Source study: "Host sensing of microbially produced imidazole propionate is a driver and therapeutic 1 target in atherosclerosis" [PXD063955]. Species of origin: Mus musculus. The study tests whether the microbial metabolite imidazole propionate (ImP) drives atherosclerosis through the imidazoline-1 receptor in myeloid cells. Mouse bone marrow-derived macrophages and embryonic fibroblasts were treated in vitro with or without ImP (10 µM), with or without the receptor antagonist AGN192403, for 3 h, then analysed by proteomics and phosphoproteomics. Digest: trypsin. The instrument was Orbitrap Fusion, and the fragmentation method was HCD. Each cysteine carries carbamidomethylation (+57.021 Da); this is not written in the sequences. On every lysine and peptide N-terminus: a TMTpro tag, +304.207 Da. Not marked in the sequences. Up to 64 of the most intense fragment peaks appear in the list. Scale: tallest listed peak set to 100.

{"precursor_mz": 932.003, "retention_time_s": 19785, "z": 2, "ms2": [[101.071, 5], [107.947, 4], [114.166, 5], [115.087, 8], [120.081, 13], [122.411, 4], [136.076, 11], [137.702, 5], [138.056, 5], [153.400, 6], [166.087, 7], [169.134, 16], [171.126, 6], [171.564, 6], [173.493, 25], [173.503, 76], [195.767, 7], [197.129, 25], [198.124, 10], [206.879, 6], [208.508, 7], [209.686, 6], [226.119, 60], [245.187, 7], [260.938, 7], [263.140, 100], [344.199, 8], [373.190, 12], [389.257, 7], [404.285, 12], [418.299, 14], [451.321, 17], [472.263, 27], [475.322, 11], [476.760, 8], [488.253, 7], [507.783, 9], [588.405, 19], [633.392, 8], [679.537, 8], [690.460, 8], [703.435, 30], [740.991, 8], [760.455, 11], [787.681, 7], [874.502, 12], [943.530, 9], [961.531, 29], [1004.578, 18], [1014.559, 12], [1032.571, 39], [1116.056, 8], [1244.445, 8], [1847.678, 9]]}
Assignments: immonium Q = 101.071, immonium F = 120.081, y1 = 166.087, y2 = 263.140, int PVF = 344.199, y3-H2O = 373.190, b2 = 475.322, y4 = 488.253, b3 = 588.405, b4 = 703.435, b5 = 760.455, b6 = 874.502, b7-H2O = 943.530, b7 = 961.531, a8 = 1004.578, b8-H2O = 1014.559, b8 = 1032.571
Candidate: GILDGNSAPVFPQPF
Estimated probability: 0.98
Lower-ranked matches: n/a
Elemental formula: C81[13C]7H132N18[15N]2O24
Monoisotopic mass: 1861.9899 Da
Matched intensity: 42%
Protein's organism: Mus musculus
Residues the ladder does not order: G1-I2, P9-F11, P12-Q13